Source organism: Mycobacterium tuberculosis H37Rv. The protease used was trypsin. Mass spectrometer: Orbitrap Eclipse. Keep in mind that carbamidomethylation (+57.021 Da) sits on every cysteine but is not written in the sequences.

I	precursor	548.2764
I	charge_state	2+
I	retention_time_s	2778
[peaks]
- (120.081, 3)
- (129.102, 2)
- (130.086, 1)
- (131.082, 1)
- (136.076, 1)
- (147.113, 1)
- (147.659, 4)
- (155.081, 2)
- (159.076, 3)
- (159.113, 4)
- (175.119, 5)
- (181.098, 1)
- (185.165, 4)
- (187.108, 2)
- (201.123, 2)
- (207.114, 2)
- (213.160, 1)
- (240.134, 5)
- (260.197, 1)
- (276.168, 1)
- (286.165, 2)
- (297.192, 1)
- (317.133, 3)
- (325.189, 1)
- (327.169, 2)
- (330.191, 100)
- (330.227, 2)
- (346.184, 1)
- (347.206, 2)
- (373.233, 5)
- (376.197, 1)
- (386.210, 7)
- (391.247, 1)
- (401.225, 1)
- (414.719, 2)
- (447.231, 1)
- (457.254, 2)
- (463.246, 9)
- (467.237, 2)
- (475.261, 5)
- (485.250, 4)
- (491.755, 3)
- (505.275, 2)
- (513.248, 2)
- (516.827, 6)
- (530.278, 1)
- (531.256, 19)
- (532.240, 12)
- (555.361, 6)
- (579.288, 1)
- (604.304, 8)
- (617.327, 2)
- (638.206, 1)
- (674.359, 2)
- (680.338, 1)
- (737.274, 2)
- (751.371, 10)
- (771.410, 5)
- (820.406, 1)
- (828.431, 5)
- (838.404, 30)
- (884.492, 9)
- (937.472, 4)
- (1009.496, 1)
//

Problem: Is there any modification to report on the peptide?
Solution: Negative.

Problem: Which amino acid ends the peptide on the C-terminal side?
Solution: Arginine, R.

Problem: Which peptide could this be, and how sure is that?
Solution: ASVSFEQATR
Certainty: near certain, 99%

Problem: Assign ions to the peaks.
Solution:
y1 175.119
y2 276.168
y3 347.206
y4 475.261
y5 604.304
y6 751.371
y7 838.404
y8 937.472
b2 159.076
y4-H2O 457.254
b3-H2O 240.134
b4-H2O 327.169
a2 131.082
imm(F) 120.081
Probable co-eluting peptide: LGPGPGGLASNR/2 at m/z 548.30, with b4 325.189, y4 447.231, y7 674.359, y8 771.410, y9 828.431